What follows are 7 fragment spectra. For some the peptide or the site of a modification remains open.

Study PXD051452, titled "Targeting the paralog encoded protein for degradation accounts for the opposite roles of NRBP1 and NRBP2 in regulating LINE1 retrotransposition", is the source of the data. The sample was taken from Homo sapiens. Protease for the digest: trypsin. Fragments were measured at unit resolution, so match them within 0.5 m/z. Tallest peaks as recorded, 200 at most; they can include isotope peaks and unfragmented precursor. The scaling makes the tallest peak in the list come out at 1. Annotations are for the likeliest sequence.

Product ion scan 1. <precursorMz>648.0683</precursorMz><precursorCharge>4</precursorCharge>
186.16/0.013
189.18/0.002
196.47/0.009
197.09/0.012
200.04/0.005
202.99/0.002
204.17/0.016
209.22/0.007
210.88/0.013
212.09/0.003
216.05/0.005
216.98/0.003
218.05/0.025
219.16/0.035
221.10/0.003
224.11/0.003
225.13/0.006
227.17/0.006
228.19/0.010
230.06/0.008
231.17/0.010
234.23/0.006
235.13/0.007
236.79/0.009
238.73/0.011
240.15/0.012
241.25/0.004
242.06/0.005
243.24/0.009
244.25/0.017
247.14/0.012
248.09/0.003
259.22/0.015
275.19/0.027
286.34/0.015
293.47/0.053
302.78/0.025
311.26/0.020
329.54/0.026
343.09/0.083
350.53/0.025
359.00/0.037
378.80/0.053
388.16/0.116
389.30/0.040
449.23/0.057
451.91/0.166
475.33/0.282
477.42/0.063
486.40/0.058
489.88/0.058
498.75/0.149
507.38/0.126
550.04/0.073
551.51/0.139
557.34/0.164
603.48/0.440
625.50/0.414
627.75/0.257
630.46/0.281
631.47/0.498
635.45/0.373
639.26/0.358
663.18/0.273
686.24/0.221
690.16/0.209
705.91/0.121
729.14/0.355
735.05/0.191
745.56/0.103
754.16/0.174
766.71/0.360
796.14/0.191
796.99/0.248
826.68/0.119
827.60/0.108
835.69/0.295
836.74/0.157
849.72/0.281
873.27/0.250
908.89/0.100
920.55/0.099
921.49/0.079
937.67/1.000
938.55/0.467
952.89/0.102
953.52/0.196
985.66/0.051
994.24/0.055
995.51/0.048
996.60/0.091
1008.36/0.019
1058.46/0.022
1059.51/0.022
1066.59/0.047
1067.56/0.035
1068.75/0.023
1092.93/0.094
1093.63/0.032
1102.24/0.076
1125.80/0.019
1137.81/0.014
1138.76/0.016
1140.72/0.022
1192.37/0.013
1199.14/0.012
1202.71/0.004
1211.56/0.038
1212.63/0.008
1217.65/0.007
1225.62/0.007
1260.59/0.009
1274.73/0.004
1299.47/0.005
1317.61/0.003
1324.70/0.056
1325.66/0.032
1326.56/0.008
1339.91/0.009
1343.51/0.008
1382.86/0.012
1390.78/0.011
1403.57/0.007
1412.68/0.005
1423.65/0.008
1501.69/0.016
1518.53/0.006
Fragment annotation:
ion	m/z
y3 +AGK	275.19
y4 +L	388.16
y5 +S	475.33
y6 +Q	603.48
y7(2+) +L	359.00
y12(2+)	690.16
y13(2+) +Q	754.16
y14(2+) +Y	835.69
y15(2+) +M(+15.99)	908.89
y16(2+) +S	952.89
y16(3+)	635.45
b4	486.40
b5 +A	557.34
b6 +E	686.24
b8 +SM(+15.99)	920.55
b10 +YQ	1211.56
b11 +I	1324.70
b14(2+) +KYE	873.27
b15(2+) +E	937.67
b15(3+)	625.50
b16(2+) +L	994.24
b17(3+) +Q	705.91
b18(3+) +S	735.05
b20(3+) +LA	796.14
y14-18(2+)	826.68
b9-17	1066.59
b11(2+) or b16(3+)	663.18
b18-18(2+) or b18-17(2+)	1092.93
y4 isotope	389.30
b9-17 isotope	1067.56
b10 isotope	1212.63
b11 isotope	1325.66
Proposed peptides:
- (+42.01)-SRAEAESM(+15.99)YQIKYEELQSLAGK [75%]
- something unlisted [25%]

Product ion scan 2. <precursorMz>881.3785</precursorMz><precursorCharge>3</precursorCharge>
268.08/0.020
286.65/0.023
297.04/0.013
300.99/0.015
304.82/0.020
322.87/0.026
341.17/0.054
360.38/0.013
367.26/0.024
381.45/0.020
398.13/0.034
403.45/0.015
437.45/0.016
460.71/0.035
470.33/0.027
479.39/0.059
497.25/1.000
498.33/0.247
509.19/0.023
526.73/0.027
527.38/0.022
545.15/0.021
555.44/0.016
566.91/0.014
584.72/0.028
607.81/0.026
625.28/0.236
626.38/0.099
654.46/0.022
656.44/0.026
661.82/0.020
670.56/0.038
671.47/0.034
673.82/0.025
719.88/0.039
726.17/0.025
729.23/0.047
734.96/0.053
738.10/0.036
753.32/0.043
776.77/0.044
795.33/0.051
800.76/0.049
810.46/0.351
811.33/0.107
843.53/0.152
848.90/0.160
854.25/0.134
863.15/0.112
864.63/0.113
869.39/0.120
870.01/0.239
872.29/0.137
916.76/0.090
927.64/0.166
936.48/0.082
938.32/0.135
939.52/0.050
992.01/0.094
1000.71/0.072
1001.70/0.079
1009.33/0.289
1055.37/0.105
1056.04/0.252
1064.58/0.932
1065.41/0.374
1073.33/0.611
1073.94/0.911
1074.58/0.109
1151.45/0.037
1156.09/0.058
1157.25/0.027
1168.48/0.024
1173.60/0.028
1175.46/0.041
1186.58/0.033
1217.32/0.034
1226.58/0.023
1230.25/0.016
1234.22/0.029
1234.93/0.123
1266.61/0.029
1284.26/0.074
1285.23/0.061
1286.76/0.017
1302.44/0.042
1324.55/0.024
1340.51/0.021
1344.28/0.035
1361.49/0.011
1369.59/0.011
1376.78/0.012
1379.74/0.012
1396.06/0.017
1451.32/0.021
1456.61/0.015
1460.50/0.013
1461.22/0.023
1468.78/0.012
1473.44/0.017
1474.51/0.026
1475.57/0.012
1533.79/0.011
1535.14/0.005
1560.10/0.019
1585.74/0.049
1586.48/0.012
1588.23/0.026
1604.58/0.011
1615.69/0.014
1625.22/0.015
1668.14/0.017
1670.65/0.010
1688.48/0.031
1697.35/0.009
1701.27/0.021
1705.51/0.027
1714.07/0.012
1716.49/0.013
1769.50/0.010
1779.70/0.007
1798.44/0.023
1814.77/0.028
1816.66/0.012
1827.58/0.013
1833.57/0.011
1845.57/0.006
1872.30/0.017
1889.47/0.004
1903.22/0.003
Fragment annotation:
ion	m/z
y4	497.25
y5 +Q	625.28
y6 +Q	753.32
y7 +G	810.46
y8 +Q	938.32
y10 +ET	1168.48
y10(2+)	584.72
y12 +GD	1340.51
y13(2+) +Q	734.96
y15(2+) +E(+14.02)N	863.15
y16(2+) +K	927.64
b5	545.15
b11	1302.44
b13 +GD	1474.51
b16(2+) +ETQ	916.76
b18(2+) +GQ	1009.33
b19(2+) +Q	1073.33
b22(2+) +PPQ	1234.93
y10-17	1151.45
y15-18(2+)	854.25
b4-18	398.13
b17-18(2+)	936.48
b19-18(2+)	1064.58
y4 isotope	498.33
y5 isotope	626.38
y7 isotope	811.33
b13 isotope	1475.57
Proposed peptides:
- EDGNEEDKE(+14.02)NQGDETQGQQPPQR [70%]
- EDGNEEDK(+14.02)ENQGDETQGQQPPQR [10%]
- something unlisted [20%]

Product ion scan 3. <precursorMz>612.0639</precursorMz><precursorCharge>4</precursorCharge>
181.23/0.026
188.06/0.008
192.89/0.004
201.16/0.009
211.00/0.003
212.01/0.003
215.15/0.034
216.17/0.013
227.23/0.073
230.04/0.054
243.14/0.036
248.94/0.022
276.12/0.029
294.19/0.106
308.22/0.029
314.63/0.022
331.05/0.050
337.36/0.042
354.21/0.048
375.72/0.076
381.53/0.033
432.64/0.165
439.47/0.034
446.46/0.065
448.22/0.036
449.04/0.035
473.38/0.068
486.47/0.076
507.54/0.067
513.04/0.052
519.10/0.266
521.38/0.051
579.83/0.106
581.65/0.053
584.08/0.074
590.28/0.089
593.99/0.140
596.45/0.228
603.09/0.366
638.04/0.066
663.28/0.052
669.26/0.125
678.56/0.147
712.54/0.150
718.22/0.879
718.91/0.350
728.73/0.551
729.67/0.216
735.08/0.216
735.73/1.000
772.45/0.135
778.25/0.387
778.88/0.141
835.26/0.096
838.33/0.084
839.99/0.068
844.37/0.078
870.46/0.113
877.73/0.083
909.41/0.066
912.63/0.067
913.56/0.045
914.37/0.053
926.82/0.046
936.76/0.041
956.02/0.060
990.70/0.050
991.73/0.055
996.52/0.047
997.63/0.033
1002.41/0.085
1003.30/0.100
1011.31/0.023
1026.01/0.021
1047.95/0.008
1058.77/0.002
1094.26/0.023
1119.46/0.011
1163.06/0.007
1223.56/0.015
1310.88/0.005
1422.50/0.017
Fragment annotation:
ion	m/z
y2 +M(+15.99)K	294.19
y11(2+)	728.73
y12(3+) +V	519.10
y16(2+)	1002.41
y18(3+) +AQ	735.08
b2 +LE	243.14
b6(2+)	354.21
b9 +ALV	990.70
b11(2+) +TL	603.09
b14(2+) +W(+31.99)HQ	844.37
b18(3+)	718.22
y2-18	276.12
b11-18(2+)	593.99
a2	215.15
Proposed peptides:
- LEAQHQALVTLW(+31.99)HQLHVDM(+15.99)K [80%]
- something unlisted [20%]

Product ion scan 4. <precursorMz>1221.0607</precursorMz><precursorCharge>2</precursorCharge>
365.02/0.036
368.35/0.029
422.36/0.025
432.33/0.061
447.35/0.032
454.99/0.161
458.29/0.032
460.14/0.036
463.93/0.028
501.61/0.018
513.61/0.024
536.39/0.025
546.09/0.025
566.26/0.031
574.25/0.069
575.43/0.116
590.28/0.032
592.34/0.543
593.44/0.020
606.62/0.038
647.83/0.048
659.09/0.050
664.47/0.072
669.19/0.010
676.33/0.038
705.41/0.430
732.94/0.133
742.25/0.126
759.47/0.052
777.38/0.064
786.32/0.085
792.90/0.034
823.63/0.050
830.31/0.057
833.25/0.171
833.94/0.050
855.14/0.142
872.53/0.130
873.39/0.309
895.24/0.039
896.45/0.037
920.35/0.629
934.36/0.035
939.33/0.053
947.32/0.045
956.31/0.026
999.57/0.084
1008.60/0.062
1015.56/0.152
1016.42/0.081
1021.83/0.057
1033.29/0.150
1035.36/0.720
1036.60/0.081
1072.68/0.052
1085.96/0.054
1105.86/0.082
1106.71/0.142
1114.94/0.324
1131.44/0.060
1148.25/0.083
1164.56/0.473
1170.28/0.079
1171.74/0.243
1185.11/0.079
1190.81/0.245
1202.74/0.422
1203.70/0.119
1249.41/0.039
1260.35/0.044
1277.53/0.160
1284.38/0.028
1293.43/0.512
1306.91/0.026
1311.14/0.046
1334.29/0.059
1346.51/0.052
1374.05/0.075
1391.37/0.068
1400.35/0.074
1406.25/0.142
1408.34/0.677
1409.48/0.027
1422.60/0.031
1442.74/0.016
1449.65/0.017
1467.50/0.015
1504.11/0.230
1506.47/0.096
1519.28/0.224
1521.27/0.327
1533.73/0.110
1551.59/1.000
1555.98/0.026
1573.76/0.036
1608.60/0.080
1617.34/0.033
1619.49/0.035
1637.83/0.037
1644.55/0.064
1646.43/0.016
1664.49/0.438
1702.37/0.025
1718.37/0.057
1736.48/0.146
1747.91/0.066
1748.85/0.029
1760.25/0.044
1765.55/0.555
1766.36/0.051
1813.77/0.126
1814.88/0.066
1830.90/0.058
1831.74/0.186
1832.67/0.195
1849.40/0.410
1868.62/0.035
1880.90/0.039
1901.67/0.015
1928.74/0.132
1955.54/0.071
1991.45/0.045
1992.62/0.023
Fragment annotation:
ion	m/z
y5	592.34
y6 +I	705.41
y7 +Q	833.25
y8 +S	920.35
y9 +D	1035.36
y10 +E	1164.56
y11 +E	1293.43
y12 +D	1408.34
y13 +E(+14.02)	1551.59
y14 +L	1664.49
y15 +T	1765.55
y16 +Y	1928.74
y17(2+) +N	1021.83
y19(2+) +GE	1114.94
y20(2+) +L	1171.74
b6	676.33
b7 +T	777.38
b9 +LE(+14.02)	1033.29
b10 +D	1148.25
b11 +E	1277.53
b13 +ED	1521.27
b14 +S	1608.60
b15 +Q	1736.48
y12-17	1391.37
y19-18(2+)	1105.86
b6-17	659.09
b8-18	872.53
b8-17	873.39
b9-18	1015.56
b10-17	1131.44
b11-17	1260.35
b16-18	1831.74
y5 isotope	593.44
y12 isotope	1409.48
y15 isotope	1766.36
Proposed peptides:
- VLGENYTLE(+14.02)DEEDSQIC(+57.02)TVGR [90%]

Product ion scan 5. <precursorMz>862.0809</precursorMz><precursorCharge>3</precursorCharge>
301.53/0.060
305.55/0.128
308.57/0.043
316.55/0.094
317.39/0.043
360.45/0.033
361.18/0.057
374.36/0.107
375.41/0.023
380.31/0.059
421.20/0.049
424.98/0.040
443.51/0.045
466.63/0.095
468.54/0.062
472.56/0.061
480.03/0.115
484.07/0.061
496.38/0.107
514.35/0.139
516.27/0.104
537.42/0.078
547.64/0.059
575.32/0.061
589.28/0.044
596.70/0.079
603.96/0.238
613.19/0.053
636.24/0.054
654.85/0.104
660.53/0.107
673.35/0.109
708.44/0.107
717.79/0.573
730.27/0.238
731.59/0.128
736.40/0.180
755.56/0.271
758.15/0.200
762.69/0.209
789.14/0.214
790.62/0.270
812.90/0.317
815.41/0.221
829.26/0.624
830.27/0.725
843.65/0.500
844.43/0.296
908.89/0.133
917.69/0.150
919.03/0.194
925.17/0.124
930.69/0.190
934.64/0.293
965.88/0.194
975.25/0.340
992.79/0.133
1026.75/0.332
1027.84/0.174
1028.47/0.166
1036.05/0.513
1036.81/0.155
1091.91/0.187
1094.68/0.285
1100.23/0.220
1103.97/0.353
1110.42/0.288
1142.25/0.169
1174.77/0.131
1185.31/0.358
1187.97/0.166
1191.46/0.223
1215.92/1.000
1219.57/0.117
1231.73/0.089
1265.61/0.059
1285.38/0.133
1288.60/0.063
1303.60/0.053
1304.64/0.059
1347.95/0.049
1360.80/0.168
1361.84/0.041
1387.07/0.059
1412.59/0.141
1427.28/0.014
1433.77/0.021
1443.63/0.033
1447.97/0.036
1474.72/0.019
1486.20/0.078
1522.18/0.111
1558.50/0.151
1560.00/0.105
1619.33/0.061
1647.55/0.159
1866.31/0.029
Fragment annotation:
ion	m/z
y4	374.36
y6 +AA	516.27
y8 +SG	660.53
y9 +G	717.79
y10 +L	830.27
y12 +PV	1026.75
y14(2+) +PT	613.19
y16(2+) +RE	755.56
y20(2+)	992.79
y21(2+) +S	1036.05
y24(2+) +PDF	1215.92
b5	514.35
b11	1231.73
b12 +E	1360.80
b17(2+)	934.64
y14-18(2+)	603.96
b5-18	496.38
y4 isotope	375.41
y12 isotope	1027.84
b12 isotope	1361.84
Proposed peptides:
- GPPDFSSDEE(+14.02)REPTPVLGSGAAAAGR [15%]
- GPPDFSSDE(+14.02)EREPTPVLGSGAAAAGR [10%]
- GPPDFSSDEERE(+14.02)PTPVLGSGAAAAGR [5%]
- something unlisted [70%]

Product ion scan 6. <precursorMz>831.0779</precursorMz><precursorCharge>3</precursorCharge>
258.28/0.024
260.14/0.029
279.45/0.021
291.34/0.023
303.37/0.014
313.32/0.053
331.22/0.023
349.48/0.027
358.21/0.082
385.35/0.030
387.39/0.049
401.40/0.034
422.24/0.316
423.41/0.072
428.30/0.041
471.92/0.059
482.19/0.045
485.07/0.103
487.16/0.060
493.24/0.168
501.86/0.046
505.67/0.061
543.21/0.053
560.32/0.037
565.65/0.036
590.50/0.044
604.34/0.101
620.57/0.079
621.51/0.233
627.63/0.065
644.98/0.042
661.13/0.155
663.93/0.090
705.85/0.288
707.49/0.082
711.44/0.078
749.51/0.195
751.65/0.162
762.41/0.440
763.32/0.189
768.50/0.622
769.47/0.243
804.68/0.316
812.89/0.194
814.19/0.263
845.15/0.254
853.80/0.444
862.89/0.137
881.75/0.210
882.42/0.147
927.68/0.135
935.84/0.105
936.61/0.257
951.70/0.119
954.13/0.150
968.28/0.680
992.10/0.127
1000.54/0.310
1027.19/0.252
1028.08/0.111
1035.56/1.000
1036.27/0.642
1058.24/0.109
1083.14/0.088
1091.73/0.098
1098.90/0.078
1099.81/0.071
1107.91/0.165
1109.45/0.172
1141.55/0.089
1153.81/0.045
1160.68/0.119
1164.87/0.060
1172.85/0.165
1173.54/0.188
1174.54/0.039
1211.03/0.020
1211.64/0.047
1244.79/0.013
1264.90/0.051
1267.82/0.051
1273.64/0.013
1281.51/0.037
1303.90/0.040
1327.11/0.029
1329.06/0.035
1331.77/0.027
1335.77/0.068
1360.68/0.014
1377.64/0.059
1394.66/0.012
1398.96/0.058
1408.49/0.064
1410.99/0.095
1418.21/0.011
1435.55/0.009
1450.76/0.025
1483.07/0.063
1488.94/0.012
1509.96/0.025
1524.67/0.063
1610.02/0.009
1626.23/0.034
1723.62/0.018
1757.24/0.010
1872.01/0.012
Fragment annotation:
ion	m/z
y3 +M(+15.99)QK	422.24
y4 +A	493.24
y5 +Q	621.51
y6 +F	768.50
y7 +L	881.75
y8 +S	968.28
y8(2+)	485.07
y16	1872.01
b6	620.57
b11	1153.81
b12 +Q	1281.51
b13(2+) +Q(+0.98)	705.85
b14(2+) +I	762.41
b16(2+) +SL	862.89
b19(2+) +FQA	1035.56
b20(2+) +M(+15.99)	1109.45
b21(2+) +Q	1173.54
y2-17	258.28
y5-17	604.34
y11-18(2+)	661.13
b16-18(2+)	853.80
a7	707.49
y3 isotope	423.41
y6 isotope	769.47
Proposed peptides:
- AVTGYKDPYTGQQ(+0.98)ISLFQAM(+15.99)QK [70%]
- AVTGYKDPYTGQ(+0.98)QISLFQAM(+15.99)QK [25%]

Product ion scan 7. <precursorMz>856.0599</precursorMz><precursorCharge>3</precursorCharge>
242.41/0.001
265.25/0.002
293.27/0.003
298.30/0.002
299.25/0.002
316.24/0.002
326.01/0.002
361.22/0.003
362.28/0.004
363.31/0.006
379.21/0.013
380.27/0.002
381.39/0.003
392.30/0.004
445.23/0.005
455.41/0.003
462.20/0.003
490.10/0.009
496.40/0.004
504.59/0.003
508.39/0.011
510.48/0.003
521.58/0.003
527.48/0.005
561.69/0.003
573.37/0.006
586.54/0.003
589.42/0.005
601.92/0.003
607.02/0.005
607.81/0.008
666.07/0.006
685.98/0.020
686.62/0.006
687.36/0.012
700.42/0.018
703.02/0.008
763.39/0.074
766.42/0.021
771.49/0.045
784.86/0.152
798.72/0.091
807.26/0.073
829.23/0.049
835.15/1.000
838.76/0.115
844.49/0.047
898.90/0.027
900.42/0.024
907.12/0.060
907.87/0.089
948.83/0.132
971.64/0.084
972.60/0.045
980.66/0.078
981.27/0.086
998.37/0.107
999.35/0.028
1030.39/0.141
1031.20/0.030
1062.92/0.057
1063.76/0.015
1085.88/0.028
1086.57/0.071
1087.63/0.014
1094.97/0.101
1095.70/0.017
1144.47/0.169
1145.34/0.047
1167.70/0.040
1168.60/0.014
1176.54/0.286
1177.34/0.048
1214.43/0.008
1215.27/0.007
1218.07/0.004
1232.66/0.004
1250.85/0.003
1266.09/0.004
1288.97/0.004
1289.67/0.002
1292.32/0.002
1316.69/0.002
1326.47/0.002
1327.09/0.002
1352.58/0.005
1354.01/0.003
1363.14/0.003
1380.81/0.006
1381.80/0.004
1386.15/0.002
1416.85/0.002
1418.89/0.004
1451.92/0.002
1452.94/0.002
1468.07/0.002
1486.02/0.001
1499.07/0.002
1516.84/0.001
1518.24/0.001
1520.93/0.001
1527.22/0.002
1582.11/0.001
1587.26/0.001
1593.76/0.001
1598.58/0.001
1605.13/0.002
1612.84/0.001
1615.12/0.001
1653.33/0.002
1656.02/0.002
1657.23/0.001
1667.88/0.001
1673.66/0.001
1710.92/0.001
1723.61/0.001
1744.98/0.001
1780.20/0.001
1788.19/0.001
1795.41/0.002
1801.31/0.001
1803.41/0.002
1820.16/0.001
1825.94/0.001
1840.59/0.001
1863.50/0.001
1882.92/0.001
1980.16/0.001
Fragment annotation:
ion	m/z
y6	771.49
y7 +E	900.42
y8 +A	971.64
y9 +D	1086.57
y11(2+) +RK	685.98
y15(2+)	907.12
y16(2+) +M(+15.99)	980.66
y17(2+) +V	1030.39
y18(2+) +E	1094.97
y19(2+) +Y	1176.54
y19(3+)	784.86
b13(2+)	798.72
b19-18(2+) or b19-17(2+)	1144.47
y8 isotope	972.60
y9 isotope	1087.63
Proposed peptides:
- SQYEVM(+15.99)AEQNRKDAEAW(+3.99)FTSR [80%]
- something unlisted [20%]